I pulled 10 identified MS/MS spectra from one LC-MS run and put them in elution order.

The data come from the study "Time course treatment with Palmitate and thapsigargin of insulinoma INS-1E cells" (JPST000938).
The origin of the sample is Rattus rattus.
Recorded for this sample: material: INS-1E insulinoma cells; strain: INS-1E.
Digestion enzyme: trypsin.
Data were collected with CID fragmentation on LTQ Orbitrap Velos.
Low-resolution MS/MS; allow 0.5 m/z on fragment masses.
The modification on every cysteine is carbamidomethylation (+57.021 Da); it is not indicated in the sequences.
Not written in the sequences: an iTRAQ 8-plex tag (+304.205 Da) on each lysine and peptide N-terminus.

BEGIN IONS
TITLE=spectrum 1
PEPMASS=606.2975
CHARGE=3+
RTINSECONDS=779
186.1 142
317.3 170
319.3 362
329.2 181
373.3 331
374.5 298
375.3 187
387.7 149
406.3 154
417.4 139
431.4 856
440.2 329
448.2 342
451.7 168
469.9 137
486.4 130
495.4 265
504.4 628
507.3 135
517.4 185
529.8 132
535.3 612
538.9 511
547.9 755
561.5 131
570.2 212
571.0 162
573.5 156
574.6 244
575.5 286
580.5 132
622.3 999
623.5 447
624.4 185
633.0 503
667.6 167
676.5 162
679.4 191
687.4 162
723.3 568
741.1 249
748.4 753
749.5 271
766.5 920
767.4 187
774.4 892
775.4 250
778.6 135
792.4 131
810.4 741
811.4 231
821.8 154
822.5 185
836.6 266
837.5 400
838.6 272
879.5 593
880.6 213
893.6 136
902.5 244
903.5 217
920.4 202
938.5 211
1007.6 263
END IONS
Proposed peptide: TTDGSLQSTSSEGSR
Conf.: high, 99%
Fragment assignments: 319.3: y3 | 406.3: b1 | 448.2: y4 | 469.9: y9++ | 495.4: b7-H2O++ | 504.4: b7++ | 507.3: b2 | 535.3: y5 | 538.9: b8-H2O++ | 547.9: b8++ | 622.3: y6 or b3 | 633.0: b10-H2O++ | 676.5: b11-H2O++ | 679.4: b4 | 723.3: y7 | 741.1: b12-H2O++ | 748.4: b5-H2O | 749.5: b5-H2O iso1 | 766.5: b5 | 767.4: b5 iso1 | 778.6: b13++ | 792.4: y8-H2O | 810.4: y8 | 811.4: y8 iso1 | 879.5: b6 | 880.6: b6 iso1 | 920.4: y9-H2O | 938.5: y9 | 1007.6: b7

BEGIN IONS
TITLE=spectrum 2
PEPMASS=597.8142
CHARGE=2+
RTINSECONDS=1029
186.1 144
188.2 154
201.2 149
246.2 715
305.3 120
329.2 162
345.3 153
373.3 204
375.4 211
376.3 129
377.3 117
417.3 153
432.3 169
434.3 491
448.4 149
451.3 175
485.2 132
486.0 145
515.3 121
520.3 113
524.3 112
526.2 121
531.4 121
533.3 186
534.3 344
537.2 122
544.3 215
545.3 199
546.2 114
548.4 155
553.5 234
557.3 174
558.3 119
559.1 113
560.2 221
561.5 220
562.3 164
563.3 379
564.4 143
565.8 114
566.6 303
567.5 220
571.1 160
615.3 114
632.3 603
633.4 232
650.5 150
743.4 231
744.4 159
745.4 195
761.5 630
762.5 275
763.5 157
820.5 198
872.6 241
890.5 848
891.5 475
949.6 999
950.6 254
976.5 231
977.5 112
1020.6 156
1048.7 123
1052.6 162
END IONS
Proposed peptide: EESLGEAR
Conf.: high, 99%
Fragment assignments: 246.2: y2 | 375.4: y3 | 432.3: y4 | 434.3: b1 | 563.3: b2 | 564.4: b2 iso1 | 615.3: y6-NH3 | 632.3: y6 | 633.4: y6 iso1 | 650.5: b3 | 743.4: y7-H2O | 745.4: b4-H2O | 761.5: y7 | 762.5: y7 iso1 | 820.5: b5 | 949.6: b6 | 950.6: b6 iso1 | 1020.6: b7

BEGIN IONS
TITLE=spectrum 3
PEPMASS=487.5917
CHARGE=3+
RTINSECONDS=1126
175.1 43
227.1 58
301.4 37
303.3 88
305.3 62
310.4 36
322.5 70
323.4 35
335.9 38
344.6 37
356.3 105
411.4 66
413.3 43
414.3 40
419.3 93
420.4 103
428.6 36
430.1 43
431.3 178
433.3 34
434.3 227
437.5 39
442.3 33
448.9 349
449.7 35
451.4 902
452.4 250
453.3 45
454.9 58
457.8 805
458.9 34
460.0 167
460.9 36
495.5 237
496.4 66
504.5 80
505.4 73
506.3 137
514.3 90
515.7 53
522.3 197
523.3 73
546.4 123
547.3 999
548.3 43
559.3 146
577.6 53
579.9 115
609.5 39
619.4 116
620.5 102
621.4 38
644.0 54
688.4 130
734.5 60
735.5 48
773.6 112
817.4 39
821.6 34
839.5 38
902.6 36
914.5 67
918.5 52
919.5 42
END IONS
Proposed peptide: ELPEEQQQR
Conf.: high, 99%
Fragment assignments: 175.1: y1 | 303.3: y2 | 431.3: y3 | 434.3: b1 | 448.9: y7-H2O++ | 457.8: y7++ | 514.3: y8++ | 547.3: b2 | 548.3: b2 iso1 | 559.3: y4 | 579.9: b7++ | 644.0: b8++ | 688.4: y5 | 773.6: b4 | 817.4: y6 | 902.6: b5 | 914.5: y7

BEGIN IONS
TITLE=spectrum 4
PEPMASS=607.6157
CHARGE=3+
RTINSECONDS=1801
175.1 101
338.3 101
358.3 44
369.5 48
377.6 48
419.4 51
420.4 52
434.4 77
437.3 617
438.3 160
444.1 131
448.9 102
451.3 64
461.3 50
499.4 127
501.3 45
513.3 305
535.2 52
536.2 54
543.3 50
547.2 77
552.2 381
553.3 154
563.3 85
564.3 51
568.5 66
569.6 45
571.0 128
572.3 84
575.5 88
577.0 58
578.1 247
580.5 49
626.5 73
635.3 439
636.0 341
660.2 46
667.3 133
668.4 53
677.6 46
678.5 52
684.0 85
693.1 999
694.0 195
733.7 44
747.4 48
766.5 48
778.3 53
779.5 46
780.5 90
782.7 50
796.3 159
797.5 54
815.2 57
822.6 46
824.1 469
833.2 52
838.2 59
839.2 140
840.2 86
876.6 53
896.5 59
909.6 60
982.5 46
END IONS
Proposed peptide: RFSSGGEEDDFDR
Conf.: high, 99%
Fragment assignments: 175.1: y1 | 437.3: y3 | 438.3: y3 iso1 | 448.9: b6++ | 461.3: b1 | 513.3: b7++ | 535.2: y4-NH3 | 552.2: y4 | 553.3: y4 iso1 | 578.1: b8++ | 580.5: a2 | 635.3: b9++ | 667.3: y5 | 668.4: y5 iso1 | 678.5: b3-NH3 | 684.0: b10-H2O++ | 693.1: b10++ | 766.5: b11++ | 796.3: y6 | 797.5: y6 iso1 | 824.1: b12++ | 839.2: b5 | 840.2: b5 iso1 | 896.5: b6 | 982.5: y8

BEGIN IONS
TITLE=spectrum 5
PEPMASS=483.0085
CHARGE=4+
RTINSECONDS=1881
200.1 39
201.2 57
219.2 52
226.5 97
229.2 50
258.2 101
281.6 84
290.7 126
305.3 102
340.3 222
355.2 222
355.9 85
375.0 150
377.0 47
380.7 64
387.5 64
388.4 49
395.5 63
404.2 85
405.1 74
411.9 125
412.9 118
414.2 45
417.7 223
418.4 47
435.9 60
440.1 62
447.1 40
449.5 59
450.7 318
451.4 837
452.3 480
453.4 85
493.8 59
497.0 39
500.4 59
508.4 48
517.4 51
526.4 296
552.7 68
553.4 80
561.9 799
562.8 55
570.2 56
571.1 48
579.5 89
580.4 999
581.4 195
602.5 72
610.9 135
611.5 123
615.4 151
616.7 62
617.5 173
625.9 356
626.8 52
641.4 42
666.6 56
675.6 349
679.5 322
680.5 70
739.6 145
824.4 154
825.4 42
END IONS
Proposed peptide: M(ox)QEDLNAQVEK
Conf.: high, 99%
Fragment assignments: 290.7: y2++ or b2++ | 340.3: y3++ | 451.4: y1 | 497.0: y6++ | 526.4: b6++ | 561.9: b7++ | 580.4: y2 or b2 | 610.9: y8++ | 625.9: b8++ | 675.6: y9++ or b9++ | 679.5: y3 | 680.5: y3 iso1 | 739.6: y10++ | 824.4: b4 | 825.4: b4 iso1

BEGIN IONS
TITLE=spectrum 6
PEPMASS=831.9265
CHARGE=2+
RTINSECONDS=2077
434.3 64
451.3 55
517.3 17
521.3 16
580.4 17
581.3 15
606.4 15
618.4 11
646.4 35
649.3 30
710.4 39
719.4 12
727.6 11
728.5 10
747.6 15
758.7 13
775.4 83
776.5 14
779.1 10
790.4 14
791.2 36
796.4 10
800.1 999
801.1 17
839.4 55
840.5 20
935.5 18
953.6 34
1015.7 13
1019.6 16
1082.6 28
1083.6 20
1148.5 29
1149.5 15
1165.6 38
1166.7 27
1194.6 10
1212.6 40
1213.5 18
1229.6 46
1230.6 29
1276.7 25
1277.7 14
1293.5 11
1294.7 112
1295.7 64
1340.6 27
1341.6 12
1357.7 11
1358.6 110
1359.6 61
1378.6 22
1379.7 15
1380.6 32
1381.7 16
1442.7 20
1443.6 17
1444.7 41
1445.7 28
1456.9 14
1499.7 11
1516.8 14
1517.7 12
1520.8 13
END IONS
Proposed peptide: EM(ox)EEPFEK
Conf.: fairly high, 90%
Fragment assignments: 451.3: y1 | 839.4: b4 | 840.5: b4 iso1 | 953.6: y5 | 1082.6: y6 | 1229.6: y7 | 1230.6: y7 iso1

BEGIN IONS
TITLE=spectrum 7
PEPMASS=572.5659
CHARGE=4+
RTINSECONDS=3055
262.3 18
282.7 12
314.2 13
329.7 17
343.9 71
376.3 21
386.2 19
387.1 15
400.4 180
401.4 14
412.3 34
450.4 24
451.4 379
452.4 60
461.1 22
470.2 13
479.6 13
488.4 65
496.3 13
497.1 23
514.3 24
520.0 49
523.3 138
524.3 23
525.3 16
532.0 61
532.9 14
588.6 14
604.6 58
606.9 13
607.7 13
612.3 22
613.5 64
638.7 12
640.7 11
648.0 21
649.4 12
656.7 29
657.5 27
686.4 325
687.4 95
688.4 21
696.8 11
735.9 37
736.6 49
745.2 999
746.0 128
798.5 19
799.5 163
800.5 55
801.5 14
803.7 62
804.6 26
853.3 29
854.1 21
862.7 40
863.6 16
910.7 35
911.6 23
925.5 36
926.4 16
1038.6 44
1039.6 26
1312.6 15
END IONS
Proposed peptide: AM(ox)YLPDTLSPADQLK
Conf.: high, 99%
Fragment assignments: 376.3: b1 | 400.4: b4++ | 451.4: y1 | 452.4: y1 iso1 | 488.4: y6++ | 523.3: b2 | 524.3: b2 iso1 | 532.0: y7++ | 604.6: b8-H2O++ | 613.5: b8++ | 648.0: b9-H2O++ | 686.4: b3 | 687.4: b3 iso1 | 735.9: y11-H2O++ | 745.2: y11++ | 799.5: b4 | 800.5: b4 iso1 | 862.7: b13++

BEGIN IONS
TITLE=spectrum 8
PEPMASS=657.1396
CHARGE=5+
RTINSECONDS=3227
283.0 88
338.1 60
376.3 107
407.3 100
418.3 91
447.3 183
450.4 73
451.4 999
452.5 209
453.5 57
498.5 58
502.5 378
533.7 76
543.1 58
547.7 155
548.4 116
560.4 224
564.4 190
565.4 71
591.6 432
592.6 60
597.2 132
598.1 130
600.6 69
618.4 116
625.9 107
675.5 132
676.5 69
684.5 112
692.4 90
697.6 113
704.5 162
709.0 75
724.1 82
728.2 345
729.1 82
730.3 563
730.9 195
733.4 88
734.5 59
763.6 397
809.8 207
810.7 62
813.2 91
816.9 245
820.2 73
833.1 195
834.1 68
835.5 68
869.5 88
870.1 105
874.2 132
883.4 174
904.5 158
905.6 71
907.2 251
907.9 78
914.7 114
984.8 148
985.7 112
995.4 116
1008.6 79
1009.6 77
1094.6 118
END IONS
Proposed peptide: AALDCCVVDVQEYSADPHAIAGALK
Conf.: high, 99%
Fragment assignments: 283.0: y2++ | 376.3: b1 | 447.3: b2 | 451.4: y1 | 452.5: y1 iso1 | 543.1: y8++ | 560.4: b3 | 564.4: y2 | 565.4: y2 iso1 | 591.6: y9++ | 618.4: y3-NH3 | 625.9: y15+++ | 675.5: b4 | 676.5: b4 iso1 | 684.5: y11++ | 692.4: y4 | 728.2: y12++ | 730.3: y18+++ | 763.6: y5 | 809.8: y13++ | 833.1: b12++ | 835.5: b5 | 870.1: y21+++ | 874.2: y14++ | 914.7: b13++ | 995.4: b6 | 1094.6: b7 or y18++

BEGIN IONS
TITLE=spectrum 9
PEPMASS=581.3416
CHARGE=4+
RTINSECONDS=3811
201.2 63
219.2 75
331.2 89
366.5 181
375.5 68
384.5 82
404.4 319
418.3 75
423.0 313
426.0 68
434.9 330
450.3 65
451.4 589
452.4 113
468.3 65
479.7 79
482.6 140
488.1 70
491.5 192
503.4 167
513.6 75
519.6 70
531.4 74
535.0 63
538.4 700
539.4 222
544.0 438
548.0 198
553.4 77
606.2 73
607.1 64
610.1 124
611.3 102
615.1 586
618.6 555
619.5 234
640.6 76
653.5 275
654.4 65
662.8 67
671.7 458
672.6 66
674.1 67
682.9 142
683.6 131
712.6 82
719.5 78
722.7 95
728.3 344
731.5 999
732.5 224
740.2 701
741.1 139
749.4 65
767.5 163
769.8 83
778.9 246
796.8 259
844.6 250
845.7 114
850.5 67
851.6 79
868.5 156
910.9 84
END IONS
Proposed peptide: VVDLLNQAALITNDSK
Conf.: high, 99%
Fragment assignments: 366.5: b4++ | 384.5: y4++ | 404.4: b1 | 423.0: b5++ | 434.9: y5++ | 451.4: y1 | 452.4: y1 iso1 | 491.5: y6++ | 503.4: b2 | 538.4: y2 | 539.4: y2 iso1 | 548.0: y7++ | 610.1: y9-H2O++ | 615.1: b9++ | 618.6: b3 or y9++ | 653.5: y3 | 654.4: y3 iso1 | 671.7: b10++ | 682.9: y10++ | 728.3: b11++ | 731.5: b4 | 732.5: b4 iso1 | 740.2: y11++ | 749.4: y4-H2O | 767.5: y4 | 769.8: b12-H2O++ | 778.9: b12++ | 796.8: y12++ | 844.6: b5 | 845.7: b5 iso1 | 850.5: y5-H2O | 868.5: y5 | 910.9: y14++

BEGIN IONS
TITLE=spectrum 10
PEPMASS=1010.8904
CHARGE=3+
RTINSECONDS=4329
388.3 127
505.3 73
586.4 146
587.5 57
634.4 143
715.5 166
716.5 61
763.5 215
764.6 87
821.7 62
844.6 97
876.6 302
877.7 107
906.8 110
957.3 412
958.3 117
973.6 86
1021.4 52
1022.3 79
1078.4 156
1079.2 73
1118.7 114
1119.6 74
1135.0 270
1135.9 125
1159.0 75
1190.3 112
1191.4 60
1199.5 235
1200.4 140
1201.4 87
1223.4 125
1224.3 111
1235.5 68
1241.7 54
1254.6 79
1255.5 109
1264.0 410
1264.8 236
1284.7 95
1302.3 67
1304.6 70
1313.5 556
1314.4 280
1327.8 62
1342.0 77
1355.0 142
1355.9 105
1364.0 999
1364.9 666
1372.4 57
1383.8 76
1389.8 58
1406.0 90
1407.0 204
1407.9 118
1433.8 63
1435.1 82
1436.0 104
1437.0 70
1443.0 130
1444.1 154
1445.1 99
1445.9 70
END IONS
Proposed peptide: TVEELLETGLIQVATREEELNAIR
Conf.: high, 99%
Fragment assignments: 505.3: b2 | 586.4: y5 | 587.5: y5 iso1 | 634.4: b3 | 715.5: y6 | 716.5: y6 iso1 | 763.5: b4 | 764.6: b4 iso1 | 821.7: y14++ | 844.6: y7 | 876.6: b5 | 877.7: b5 iso1 | 906.8: y16++ | 957.3: y17++ | 973.6: y8 | 1078.4: y19++ | 1118.7: b7 | 1119.6: b7 iso1 | 1135.0: y20++ | 1159.0: b18++ | 1190.3: y21-H2O++ | 1199.5: y21++ | 1223.4: b19++ | 1264.0: y22++ | 1284.7: y11-NH3 | 1313.5: y23++ | 1327.8: b21-H2O++ | 1372.4: b22++ | 1383.8: y12-NH3 | 1389.8: b10